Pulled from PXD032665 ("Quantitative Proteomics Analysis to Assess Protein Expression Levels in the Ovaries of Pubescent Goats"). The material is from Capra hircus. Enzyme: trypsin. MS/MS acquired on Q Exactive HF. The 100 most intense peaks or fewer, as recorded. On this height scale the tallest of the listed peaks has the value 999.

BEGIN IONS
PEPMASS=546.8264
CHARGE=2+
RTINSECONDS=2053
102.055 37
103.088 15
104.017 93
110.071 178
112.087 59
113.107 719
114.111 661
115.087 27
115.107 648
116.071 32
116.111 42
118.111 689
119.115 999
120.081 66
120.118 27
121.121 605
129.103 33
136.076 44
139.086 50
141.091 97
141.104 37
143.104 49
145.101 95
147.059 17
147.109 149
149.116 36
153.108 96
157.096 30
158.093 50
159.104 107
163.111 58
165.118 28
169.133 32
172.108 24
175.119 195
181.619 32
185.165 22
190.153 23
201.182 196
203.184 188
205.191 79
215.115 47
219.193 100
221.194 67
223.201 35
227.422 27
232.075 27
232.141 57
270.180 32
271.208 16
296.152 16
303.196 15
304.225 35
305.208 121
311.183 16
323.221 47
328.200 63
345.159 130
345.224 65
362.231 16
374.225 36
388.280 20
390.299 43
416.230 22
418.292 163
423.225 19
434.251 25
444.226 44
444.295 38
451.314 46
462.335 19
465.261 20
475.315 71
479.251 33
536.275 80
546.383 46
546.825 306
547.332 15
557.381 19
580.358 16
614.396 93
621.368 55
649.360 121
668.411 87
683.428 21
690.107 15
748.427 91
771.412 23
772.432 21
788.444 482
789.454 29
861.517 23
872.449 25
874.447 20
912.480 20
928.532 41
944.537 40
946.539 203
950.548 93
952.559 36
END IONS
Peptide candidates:
#1 [iTRAQ8plex]-C[Propionamide]GLVIGR	strong
Modifications: an iTRAQ 8-plex tag on the N-terminus and propionamide on C1 | Chemical formula: C40[13C]7H85N14[15N]O12S | Share of listed intensity explained: 57% | Backbone bonds with an ion: 6 of 6
Peak labels:
| m/z | ion |
|---|---|
| 119.115 | reporter |
| 113.107 | reporter |
| 118.111 | reporter |
| 114.111 | reporter |
| 115.107 | reporter |
| 121.121 | reporter |
| 546.825 | p++ |
| 175.119 | y1 |
| 649.360 | b3 |
| 614.396 | y6 |
| 748.427 | b4 |
| 536.275 | b2 |
| 345.224 | y3 |
| 328.200 | y3-NH3 |
| 112.087 | immonium R-NH3 |
| 232.141 | y2 |
| 621.368 | a3 |
| 158.093 | y1-NH3 |
| 215.115 | y2-NH3 |
| 116.111 | reporter |
| 444.295 | y4 |
| 479.251 | b1 |
| 120.118 | reporter |
| 861.517 | b5 |
| 557.381 | y5 |
| 547.332 | p++ isotope |